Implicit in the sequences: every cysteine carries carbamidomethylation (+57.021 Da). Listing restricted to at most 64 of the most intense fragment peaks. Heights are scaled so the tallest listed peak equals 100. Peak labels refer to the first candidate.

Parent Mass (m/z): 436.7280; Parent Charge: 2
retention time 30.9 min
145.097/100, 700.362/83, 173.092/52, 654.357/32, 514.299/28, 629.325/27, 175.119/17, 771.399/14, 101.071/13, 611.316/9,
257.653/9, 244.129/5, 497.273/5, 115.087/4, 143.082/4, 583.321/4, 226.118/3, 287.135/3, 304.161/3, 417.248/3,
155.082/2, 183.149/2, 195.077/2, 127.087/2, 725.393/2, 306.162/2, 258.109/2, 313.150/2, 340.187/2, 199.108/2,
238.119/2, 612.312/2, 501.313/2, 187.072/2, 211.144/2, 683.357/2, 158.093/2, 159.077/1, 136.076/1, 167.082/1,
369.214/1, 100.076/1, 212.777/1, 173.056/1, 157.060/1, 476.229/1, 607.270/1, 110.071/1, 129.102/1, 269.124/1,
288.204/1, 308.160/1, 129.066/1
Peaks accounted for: 175.119 is y1 +R | 304.161 is y2 +E | 417.248 is y3 +I | 514.299 is y4 +P | 257.653 is y4 2+ | 629.325 is y5 +S[Formyl] | 700.362 is y6 +A | 771.399 is y7 +A | 173.092 is b2 +TA | 244.129 is b3 +A | 158.093 is y1-NH3 | 287.135 is y2-NH3 | 497.273 is y4-NH3 | 611.316 is y5-H2O | 306.162 is y5-H2O 2+ | 155.082 is b2-H2O | 226.118 is b3-H2O | 145.097 is a2 | 115.087 is internal AA-CO | 143.082 is internal AA | 159.077 is internal AS[Formyl]-CO | 183.149 is internal PI-CO | 187.072 is internal AS[Formyl] | 211.144 is internal PI | 258.109 is internal AAS[Formyl] | 340.187 is internal PIE
Proposed peptide: TAAS[Formyl]PIER, probability 90%
PTMs: formylation on S4
Chemical formula: C36H61N11O14
Error: +1.7 ppm
Intensity explained: 82%
Bond coverage: 7 of 7
Precursor neutral mass: 871.441 Da

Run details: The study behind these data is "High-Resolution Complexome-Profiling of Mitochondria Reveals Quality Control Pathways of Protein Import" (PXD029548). Species: Saccharomyces cerevisiae. Mitochondria (1 mg) isolated by differential centrifugation, solubilised in 1% digitonin, separated by blue native gradient PAGE, cryo-sliced (300 µm); slices digested and analysed by LC-MS/MS on an Orbitrap Exploris 480. The sample: material: isolated mitochondria; extract: digitonin-solubilised protein complexes, blue native gel slice; fraction: gel slice 113. Protein digestion was performed with trypsin. The instrument used was Orbitrap Exploris 480.